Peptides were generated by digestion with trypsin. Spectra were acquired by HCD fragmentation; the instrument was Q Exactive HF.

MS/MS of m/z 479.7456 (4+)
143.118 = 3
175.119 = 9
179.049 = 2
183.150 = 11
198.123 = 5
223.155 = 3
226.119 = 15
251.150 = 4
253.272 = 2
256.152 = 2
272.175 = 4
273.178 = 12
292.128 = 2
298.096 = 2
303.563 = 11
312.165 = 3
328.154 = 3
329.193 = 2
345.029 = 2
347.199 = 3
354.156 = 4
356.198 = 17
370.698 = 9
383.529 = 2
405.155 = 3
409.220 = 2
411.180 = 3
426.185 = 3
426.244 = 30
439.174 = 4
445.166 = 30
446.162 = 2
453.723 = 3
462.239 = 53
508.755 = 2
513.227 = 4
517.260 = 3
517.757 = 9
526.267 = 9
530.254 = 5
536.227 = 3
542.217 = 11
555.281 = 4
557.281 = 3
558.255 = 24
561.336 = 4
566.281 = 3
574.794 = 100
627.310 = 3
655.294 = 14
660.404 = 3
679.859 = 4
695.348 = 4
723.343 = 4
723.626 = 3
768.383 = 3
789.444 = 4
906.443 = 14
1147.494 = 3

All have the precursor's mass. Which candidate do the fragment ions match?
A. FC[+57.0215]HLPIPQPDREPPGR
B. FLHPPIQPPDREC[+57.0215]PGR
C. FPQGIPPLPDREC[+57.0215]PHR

A, FC[+57.0215]HLPIPQPDREPPGR. For the b and y ions, the match counts are 15 for A, 2 for B and 1 for C.

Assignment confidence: high
Ions assigned: 175.119: y1+ | 329.193: y3+ | 426.244: y4+ | 555.281: y5+ | 356.198: y6++ | 462.239: y8++ | 526.267: y9++ | 574.794: y10++ | 383.529: y10+++ | 679.859: y12++ | 445.166: b3+ | 558.255: b4+ | 655.294: b5+ | 328.154: b5++ | 768.383: b6+ | 312.165: y3-NH3+ | 409.220: y4-NH3+ | 347.199: y6-H2O++ | 906.443: y8-NH3+ | 453.723: y8-NH3++ | 517.260: y9-H2O++ | 517.757: y9-NH3++ | 566.281: y10-NH3++ | 530.254: a4+ | 627.310: a5+ | 198.123: internal PQ-CO | 223.155: internal HL-CO | 226.119: internal PQ | 251.150: internal HL | 298.096: internal C[+57.0215]H | 411.180: internal C[+57.0215]HL | 723.343: internal PQPDRE